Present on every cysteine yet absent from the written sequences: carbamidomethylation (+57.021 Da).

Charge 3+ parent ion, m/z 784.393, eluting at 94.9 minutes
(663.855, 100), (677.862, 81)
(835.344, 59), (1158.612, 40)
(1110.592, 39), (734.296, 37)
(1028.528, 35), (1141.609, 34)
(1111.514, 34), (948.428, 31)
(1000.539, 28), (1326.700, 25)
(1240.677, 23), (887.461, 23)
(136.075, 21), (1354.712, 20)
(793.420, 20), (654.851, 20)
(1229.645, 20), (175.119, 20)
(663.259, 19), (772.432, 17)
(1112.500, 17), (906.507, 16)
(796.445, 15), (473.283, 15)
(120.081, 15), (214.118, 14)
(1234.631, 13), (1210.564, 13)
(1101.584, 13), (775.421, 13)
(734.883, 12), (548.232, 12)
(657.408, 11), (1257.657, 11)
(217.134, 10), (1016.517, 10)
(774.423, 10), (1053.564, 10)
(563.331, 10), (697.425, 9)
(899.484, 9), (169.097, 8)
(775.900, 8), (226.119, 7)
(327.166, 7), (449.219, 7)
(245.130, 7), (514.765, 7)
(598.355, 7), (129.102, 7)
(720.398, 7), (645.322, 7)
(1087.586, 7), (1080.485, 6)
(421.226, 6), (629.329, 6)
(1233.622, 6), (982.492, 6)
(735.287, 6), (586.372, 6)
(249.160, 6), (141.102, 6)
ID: KVVDGVVSDEIVYLTADEEDR [50%]; alternatively KVVDGVVSDELVYLTADEEDR [50%]
Leucine and isoleucine cannot be told apart here.
Matched peaks for the leading candidate:
- 136.075: Y immonium
- 175.119: y1
- 514.765: b10 2+
- 548.232: y4
- 598.355: b6
- 663.259: y5
- 697.425: b7
- 734.296: y6
- 835.344: y7
- 899.484: b9
- 948.428: y8
- 1028.528: b10
- 1141.609: b11
- 1210.564: y10
- 1240.677: b12
Probably mixed in: AGLPAGTLDDAIGQLR [z=2] - y4 473.283, y6 657.408, y7 772.432, y8 887.461, y9 1000.539, y10 1101.584, y11 1158.612, y12 1229.645, y13 1326.700

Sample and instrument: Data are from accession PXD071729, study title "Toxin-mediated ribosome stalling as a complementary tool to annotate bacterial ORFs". The sample analysed here came from Mycobacterium tuberculosis H37Rv. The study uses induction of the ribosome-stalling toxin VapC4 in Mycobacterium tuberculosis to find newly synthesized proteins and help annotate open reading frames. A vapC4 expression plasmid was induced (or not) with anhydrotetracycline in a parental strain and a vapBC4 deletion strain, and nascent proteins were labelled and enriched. The digest was prepared with trypsin. The mass spectrometer was Orbitrap Eclipse.